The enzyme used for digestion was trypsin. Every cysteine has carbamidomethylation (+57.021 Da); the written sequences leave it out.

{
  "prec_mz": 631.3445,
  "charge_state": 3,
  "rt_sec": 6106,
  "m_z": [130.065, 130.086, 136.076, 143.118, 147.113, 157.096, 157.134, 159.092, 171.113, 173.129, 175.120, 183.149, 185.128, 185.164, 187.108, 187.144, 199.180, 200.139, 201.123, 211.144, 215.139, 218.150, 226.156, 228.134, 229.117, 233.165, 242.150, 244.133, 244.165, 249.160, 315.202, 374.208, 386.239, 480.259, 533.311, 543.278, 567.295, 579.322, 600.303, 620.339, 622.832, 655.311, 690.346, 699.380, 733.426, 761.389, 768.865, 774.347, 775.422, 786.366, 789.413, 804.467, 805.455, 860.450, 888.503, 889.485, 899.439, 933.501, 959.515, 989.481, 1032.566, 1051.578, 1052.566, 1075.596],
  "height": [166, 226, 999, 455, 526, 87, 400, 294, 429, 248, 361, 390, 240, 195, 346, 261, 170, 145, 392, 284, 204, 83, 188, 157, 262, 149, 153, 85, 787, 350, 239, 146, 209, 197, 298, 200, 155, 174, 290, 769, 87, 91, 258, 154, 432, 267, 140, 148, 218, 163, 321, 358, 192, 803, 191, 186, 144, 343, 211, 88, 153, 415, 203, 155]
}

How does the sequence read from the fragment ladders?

In neutral form, the 3+ precursor at m/z 631.3445 has a mass of 1891.012 Da.

y ladder from the C-terminus, baseline water + proton = 19.018:
y1 147.113: +128.095 = K
y2 244.165: +97.052 = P
y3 315.202: +71.037 = A
y4 386.239: +71.037 = A
y5 533.311: +147.072 = F
y6 620.339: +87.028 = S
y7 733.426: +113.087 = L/I
y8 804.467: +71.041 = A
y9 933.501: +129.034 = E
y10 1032.566: +99.065 = V
From the last y ion up to MH+: 859.45 = unidentified residues

Series: b; read from: N-terminus; start: a proton (1.007):
b2 171.113: +170.106 = a gap that could be A + V, or G + L/I
b(n) 543.278: +372.165 = possibly W + W
b(n) 690.346: +147.068 = F
b(n) 789.413: +99.067 = V
b(n) 860.450: +71.037 = A
b(n) 959.515: +99.065 = V

Putting the steps together: <gap 170.106><gap 372.165>FVAVEALSFAAPK. This is not a full sequence. Leu and Ile weigh the same, so both are written L.

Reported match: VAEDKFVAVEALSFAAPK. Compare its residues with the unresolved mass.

Gap 170.106 -> VA (170.106)
Gap 372.165 -> EDK (372.164)
Calculated mass 1891.009 Da; observed 1891.012 Da.

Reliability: 99%
Annotated peaks:
860.450 b8+
244.165 y2+
620.339 y6+
147.113 y1+
143.118 a2+
733.426 y7+
171.113 b2+
157.134 internal AL-CO
201.123 internal LS
804.467 y8+
933.501 y9+
789.413 b7+
533.311 y5+
229.117 internal VE
690.346 b6+
173.129 internal LS-CO
185.128 internal AL
315.202 y3+
130.086 y1-NH3+
959.515 b9+
386.239 y4+
543.278 b5+
480.259 b9++
226.156 y2-H2O+
1032.566 y10+